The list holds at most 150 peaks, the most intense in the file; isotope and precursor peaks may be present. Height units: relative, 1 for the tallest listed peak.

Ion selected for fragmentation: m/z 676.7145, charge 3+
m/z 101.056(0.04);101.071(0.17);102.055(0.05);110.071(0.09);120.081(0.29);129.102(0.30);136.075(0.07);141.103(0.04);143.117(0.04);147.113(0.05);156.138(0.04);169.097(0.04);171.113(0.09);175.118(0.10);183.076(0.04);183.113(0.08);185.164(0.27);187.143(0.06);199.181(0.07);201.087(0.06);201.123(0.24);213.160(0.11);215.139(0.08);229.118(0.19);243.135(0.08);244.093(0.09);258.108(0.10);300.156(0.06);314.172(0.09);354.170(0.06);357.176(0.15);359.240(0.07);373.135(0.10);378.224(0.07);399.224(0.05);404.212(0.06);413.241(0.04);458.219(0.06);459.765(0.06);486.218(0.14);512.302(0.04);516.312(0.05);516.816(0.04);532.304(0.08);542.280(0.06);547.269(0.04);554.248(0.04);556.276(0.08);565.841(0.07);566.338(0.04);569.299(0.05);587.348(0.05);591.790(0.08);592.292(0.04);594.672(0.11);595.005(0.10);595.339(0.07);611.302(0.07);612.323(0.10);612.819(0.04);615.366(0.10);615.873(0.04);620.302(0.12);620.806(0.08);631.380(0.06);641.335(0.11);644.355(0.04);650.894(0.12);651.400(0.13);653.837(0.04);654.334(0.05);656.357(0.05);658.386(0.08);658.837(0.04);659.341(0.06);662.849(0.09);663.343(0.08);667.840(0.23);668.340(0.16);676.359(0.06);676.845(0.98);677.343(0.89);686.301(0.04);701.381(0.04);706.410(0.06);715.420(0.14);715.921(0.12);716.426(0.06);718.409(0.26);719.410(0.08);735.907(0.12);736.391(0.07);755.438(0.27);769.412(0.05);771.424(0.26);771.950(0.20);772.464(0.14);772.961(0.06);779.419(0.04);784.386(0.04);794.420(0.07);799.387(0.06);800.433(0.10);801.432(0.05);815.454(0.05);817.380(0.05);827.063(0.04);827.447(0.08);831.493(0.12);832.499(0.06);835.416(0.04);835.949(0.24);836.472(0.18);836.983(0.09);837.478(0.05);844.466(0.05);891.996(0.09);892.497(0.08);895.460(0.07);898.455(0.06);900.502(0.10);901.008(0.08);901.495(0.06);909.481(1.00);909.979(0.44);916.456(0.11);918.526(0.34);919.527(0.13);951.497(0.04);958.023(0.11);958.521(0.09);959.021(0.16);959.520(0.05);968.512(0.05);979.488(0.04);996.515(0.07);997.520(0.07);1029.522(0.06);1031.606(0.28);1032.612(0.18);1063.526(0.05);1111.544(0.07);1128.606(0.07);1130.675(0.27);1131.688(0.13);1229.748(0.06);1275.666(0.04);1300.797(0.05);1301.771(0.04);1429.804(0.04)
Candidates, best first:
1. LDQEIEAVVLSISVKEQK	almost certain
Modified residues: none | Error: +3.3 ppm | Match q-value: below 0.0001 | Source protein: 30S ribosomal protein S1 (Amuc_0247, B2UME1) | Protein positions: 318-335 | Protein's organism: Akkermansia muciniphila
Fragment assignments:
101.071 → imm Q
102.055 → imm E
129.102 → y1-H2O
147.113 → y1
201.123 → a2
229.118 → b2
300.156 → EAV internal
314.172 → IEA internal
357.176 → b3
373.135 → DQE internal
399.224 → EAVV internal
404.212 → y3
413.241 → IEAV internal
459.765 → y8++
486.218 → b4
516.312 → y9++
516.816 → y9++ iso1
532.304 → y4
565.841 → y10++
566.338 → y10++ iso1
615.366 → y11++
615.873 → y11++ iso1
631.380 → y5
650.894 → y12++
651.400 → y12++ iso1
701.381 → y6-NH3
706.410 → y13-H2O++
715.420 → y13++
715.921 → y13++ iso1
716.426 → y13++ iso2
718.409 → y6
719.410 → y6 iso1
771.950 → y14++
799.387 → b7
831.493 → y7
832.499 → y7 iso1
836.472 → y15++
891.996 → y16-NH3++
892.497 → y16-NH3++ iso1
898.455 → b8
900.502 → y16++
901.008 → y16++ iso1
918.526 → y8
919.527 → y8 iso1
958.023 → y17++
958.521 → y17++ iso1
959.021 → y17++ iso2
959.520 → y17++ iso3
1031.606 → y9
1032.612 → y9 iso1
1130.675 → y10
1131.688 → y10 iso1
1229.748 → y11
1300.797 → y12
1429.804 → y13

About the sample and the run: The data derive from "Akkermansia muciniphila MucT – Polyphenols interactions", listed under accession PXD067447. Source species: Akkermansia muciniphila ATCC BAA-835. Sample details: strain: MucT (ATCC BAA-835); material: cells; medium: basal medium; treatment: vehicle control; time: 12 h. The enzyme used for digestion was trypsin. Fragmentation: HCD; instrument: Orbitrap Exploris 480.